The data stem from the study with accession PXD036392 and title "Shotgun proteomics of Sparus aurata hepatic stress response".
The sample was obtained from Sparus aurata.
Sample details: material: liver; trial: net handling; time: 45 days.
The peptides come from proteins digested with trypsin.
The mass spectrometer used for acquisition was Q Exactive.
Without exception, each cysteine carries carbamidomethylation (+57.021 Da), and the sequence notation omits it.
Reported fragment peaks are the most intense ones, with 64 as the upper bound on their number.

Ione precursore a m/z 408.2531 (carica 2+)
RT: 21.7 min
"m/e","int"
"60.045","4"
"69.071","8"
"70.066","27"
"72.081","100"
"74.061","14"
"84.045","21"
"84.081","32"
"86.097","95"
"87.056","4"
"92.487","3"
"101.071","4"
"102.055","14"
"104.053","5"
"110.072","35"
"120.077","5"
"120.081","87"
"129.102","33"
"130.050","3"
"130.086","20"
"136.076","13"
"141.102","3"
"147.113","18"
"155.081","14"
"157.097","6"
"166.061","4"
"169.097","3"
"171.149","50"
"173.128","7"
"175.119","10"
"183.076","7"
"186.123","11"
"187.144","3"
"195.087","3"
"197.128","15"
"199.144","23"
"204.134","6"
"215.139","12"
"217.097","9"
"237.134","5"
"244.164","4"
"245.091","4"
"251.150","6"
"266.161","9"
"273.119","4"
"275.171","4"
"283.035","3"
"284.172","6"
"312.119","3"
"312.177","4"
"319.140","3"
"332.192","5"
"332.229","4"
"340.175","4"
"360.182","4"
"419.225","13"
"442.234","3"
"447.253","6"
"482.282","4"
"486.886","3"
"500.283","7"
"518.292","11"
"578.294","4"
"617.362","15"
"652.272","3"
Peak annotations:
ion	m/z
y_1	147.11
y_2	204.13
y_3	275.17
y_4	332.19
y_5	419.23
y_6	518.29
y_7	617.36
b_2	199.14
y_1-18	129.10
y_1-17	130.09
y_2-18	186.12
y_6-18	500.28
a_2	171.15
internal SGAG	273.12
immonium S	60.05
immonium V	72.08
immonium K-17	84.08
Top hit: VVVVSGAGK (secure, 99%)
Elemental formula: C36H66N10O11 | Share of listed intensity explained: 41% | Bonds covered: 7 of 8 | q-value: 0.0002 | Protein's organism: Sparus aurata | Measured neutral mass: 814.492 Da